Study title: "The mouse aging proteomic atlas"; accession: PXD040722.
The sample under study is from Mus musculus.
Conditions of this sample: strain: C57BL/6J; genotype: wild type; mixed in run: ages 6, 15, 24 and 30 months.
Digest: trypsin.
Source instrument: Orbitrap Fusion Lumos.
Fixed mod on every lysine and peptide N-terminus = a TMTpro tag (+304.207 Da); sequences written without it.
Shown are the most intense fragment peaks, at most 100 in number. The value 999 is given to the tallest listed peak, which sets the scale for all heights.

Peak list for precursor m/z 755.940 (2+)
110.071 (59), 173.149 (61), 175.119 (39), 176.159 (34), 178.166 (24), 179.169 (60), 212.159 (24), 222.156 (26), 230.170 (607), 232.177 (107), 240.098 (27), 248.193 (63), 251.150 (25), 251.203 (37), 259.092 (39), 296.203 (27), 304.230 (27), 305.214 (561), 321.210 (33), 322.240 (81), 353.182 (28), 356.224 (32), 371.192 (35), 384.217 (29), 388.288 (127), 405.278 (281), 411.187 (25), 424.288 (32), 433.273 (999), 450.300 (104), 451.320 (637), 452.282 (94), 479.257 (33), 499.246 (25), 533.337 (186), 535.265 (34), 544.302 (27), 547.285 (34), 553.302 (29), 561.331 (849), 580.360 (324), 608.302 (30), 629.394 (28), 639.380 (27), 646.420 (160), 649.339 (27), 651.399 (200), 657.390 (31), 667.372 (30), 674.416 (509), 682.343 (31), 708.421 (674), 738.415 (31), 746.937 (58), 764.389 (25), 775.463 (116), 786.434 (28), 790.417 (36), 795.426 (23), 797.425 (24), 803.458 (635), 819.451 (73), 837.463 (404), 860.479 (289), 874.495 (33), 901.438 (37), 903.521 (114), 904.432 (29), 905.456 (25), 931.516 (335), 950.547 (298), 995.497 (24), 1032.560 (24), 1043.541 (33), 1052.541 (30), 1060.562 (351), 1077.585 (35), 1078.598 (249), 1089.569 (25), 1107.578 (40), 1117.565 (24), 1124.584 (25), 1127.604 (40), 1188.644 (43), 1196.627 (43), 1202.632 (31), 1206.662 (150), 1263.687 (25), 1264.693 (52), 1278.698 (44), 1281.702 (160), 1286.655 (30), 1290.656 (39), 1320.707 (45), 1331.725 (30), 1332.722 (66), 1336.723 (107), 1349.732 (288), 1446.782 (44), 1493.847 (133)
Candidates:
* QQLEGAEK (99%)
Explained intensity: 68%
Bonds covered: 7 of 7
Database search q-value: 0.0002
Protein: CAP-Gly domain-containing linker protein 1 (Clip1, Q922J3)
Observed mass: 1509.865 Da
Order not shown by the fragments: none
Peak identities: 305.214 (whole tag) | 353.182 (QLE-H2O internal) | 371.192 (QLE internal) | 405.278 (a1) | 433.273 (b1) | 451.320 (y1) | 533.337 (a2) | 544.302 (b2-NH3) | 561.331 (b2) | 580.360 (y2) | 646.420 (a3) | 651.399 (y3) | 657.390 (b3-NH3) | 674.416 (b3) | 708.421 (y4) | 746.937 (precursor-H2O(2+)) | 775.463 (a4) | 786.434 (b4-NH3) | 803.458 (b4) | 819.451 (y5-H2O) | 837.463 (y5) | 860.479 (b5) | 903.521 (a6) | 931.516 (b6) | 950.547 (y6) | 1032.560 (a7) | 1043.541 (b7-NH3) | 1060.562 (b7) | 1078.598 (y7)